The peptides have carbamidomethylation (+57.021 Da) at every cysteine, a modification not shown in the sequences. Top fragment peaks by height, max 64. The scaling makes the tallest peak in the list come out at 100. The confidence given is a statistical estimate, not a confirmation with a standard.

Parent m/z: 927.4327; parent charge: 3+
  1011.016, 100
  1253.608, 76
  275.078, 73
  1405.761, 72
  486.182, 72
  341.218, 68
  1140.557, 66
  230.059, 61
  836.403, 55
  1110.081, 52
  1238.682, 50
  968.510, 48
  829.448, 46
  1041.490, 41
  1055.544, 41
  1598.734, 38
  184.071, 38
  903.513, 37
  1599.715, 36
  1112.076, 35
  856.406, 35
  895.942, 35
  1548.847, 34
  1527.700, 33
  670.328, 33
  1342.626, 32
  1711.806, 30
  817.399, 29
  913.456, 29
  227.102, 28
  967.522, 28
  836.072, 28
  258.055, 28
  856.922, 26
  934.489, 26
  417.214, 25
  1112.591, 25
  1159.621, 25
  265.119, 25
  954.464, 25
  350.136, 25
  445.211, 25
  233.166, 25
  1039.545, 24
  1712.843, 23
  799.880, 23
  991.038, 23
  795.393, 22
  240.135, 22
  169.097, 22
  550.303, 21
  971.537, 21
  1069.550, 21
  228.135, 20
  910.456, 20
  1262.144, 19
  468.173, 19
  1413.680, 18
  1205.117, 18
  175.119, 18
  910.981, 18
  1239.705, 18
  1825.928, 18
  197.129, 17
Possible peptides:
1) CNPEGSDPVILANASDVSHFGYFQR, 0.99
Modifications: only the fixed ones
Elemental formula: C121H178N34O40S
Cleavages seen: 13 of 24
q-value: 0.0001
Residues whose order the peaks leave open: C1-N2, P3-D7, P8-I10, S15-D16, G21-Q24
Assigned peaks: 175.119: y1; 258.055: b2-NH3; 275.078: b2; 486.182: int PEGSD; 670.328: y5; 799.880: y14 2+; 817.399: y6; 836.072: y23 3+; 836.403: y23 3+ M+1; 856.406: y15 2+; 954.464: y7; 1011.016: y18 2+; 1041.490: y8; 1140.557: y9; 1253.608: b12; 1342.626: y11; 1413.680: y12; 1527.700: y13; 1598.734: y14; 1711.806: y15

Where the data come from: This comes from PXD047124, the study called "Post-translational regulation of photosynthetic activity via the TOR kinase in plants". The biological source of the sample is Nicotiana benthamiana. Sample details: material: leaf; treatment: biotin labelling; extract: streptavidin enrichment of biotinylated proteins. Proteolysis was carried out with trypsin. Precursors were fragmented using HCD; instrument: Q Exactive.